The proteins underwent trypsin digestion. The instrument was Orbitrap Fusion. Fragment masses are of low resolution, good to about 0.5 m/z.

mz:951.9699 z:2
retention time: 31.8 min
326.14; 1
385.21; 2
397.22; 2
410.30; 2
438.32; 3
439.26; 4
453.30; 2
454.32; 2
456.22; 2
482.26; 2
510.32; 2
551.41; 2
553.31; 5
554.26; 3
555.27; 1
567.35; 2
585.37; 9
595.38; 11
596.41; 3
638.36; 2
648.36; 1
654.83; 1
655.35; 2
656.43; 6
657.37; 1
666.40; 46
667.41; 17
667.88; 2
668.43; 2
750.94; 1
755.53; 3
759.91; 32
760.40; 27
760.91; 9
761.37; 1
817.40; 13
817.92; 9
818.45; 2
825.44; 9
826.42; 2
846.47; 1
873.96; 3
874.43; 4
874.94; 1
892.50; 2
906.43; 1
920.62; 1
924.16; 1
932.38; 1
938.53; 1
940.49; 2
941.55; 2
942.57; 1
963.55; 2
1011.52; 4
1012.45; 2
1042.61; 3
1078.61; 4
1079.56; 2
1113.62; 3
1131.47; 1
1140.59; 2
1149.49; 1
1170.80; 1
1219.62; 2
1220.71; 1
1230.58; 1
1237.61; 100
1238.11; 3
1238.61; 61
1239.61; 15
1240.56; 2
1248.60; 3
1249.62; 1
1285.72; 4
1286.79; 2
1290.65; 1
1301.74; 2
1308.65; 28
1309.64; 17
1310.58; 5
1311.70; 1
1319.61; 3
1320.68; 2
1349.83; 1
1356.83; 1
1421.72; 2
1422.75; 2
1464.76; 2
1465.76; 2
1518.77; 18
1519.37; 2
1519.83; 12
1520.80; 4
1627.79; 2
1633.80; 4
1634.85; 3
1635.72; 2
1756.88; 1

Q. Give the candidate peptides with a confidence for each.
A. GVIDPIAPEADGTLDYEK
Confidence: 0.98

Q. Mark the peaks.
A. y3 (439.26), y4 (554.26), y4 iso1 (555.27), b6 (595.38), b6 iso1 (596.41), a7 (638.36), b7 (666.40), y5 (667.41), y14++ (759.91), y15++ (817.40), y7 (825.44), y7 iso1 (826.42), y16++ (873.96), b9 (892.50), y8 (940.49), y8 iso1 (941.55), y9 (1011.52), y9 iso1 (1012.45), b11 (1078.61), b11 iso1 (1079.56), y10 (1140.59), y11 (1237.61), y12 (1308.65), y12 iso1 (1309.64), y13 (1421.72), b15 (1464.76), b15 iso1 (1465.76), y14 (1518.77), b16 (1627.79), y15 (1633.80), y15 iso1 (1634.85), b17 (1756.88)

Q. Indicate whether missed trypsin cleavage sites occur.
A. Count: 0.

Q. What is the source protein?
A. Formate acetyltransferase (Blon_1715, B7GSW1, Bifidobacterium longum), residues 485 to 502.

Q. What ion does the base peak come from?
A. What appears at m/z 1237.61 is y11, namely the last 11 residues (PEADGTLDYEK), charge 1+.